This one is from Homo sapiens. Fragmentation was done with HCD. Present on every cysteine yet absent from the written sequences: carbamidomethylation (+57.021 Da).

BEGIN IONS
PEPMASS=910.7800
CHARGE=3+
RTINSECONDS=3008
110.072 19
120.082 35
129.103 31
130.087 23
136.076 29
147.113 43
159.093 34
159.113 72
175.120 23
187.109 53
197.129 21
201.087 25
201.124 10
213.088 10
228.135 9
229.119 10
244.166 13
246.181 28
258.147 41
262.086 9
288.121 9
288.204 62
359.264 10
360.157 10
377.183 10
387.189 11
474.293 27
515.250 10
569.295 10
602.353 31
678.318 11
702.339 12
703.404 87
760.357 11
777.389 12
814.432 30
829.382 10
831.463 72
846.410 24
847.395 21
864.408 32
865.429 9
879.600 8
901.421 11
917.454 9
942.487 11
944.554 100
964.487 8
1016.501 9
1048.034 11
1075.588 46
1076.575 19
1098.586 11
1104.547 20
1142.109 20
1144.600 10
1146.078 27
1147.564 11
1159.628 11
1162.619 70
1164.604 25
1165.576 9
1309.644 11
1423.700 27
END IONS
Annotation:
129.103	y1-18
130.087	y1-17
136.076	immonium Y
147.113	y1
159.093	immonium W
159.113	a2
187.109	b2
201.087	int AE
201.124	int SL
228.135	int LN
229.119	int DL
246.181	y2
258.147	b3
262.086	int NM[Oxidation]
288.121	int AES
359.264	y3
377.183	int NYV
387.189	b4
474.293	y4
569.295	b6-18
602.353	y5
703.404	y6
814.432	y7-17
831.463	y7
846.410	b8-18
847.395	b8-17
864.408	b8
944.554	y8
1016.501	b10-18
1075.588	y9
1144.600	y10-18
1162.619	y10
1309.644	y11
1423.700	y12
Proposed peptides:
1) SVAESLNYVASWNM[Oxidation]SMLQTQDLVK | 99%
PTMs: oxidation on M14
Formula: C118H188N30O40S2
Theoretical neutral mass: 2729.3041 Da
Cleavages seen: 16 of 23
Protein: Delta(3,5)-Delta(2,4)-dienoyl-CoA isomerase, mitochondrial (ECH1, Q13011)
Precursor neutral mass: 2729.318 Da
Order taken from the database: S1-V2, S5-Y8, V9-W12